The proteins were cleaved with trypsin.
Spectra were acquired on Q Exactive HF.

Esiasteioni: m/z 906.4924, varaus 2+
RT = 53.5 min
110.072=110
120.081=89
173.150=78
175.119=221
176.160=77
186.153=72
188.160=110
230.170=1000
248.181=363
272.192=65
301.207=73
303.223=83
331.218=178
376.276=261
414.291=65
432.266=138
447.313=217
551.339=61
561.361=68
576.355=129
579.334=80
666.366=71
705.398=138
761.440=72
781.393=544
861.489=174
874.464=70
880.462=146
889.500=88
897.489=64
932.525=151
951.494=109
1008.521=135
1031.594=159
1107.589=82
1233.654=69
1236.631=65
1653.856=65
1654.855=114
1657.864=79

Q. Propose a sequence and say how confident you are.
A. {"[+229.1629]-TTFSDVAGVEEAK[+229.1629]": "secure"}

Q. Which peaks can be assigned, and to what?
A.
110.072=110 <?>
120.081=89 <F immonium>
173.150=78 <?>
175.119=221 <?>
176.160=77 <?>
186.153=72 <?>
188.160=110 <?>
230.170=1000 <intact tag>
248.181=363 <?>
272.192=65 <?>
301.207=73 <?>
303.223=83 <a1+>
331.218=178 <b1+>
376.276=261 <y1+>
414.291=65 <?>
432.266=138 <b2+>
447.313=217 <y2+>
551.339=61 <a3+>
561.361=68 <?>
576.355=129 <y3+>
579.334=80 <b3+>
666.366=71 <b4+>
705.398=138 <y4+>
761.440=72 <?>
781.393=544 <b5+>
861.489=174 <y6+>
874.464=70 <?>
880.462=146 <b6+>
889.500=88 <?>
897.489=64 <parent-H2O++>
932.525=151 <y7+>
951.494=109 <b7+>
1008.521=135 <b8+>
1031.594=159 <y8+>
1107.589=82 <b9+>
1233.654=69 <y10+>
1236.631=65 <b10+>
1653.856=65 <?>
1654.855=114 <?>
1657.864=79 <?>

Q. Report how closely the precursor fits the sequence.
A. The error is -0.9 ppm, given a calculated m/z of 906.4932.

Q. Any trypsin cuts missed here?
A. It has none.

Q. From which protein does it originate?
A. ATP-dependent zinc metalloprotease FtsH (ftsH, Q31NM5), residues 166 to 178 (other genes whose proteins hold it: 1).

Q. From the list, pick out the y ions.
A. y1, y2, y3, y4, y6, y7, y8 and y10.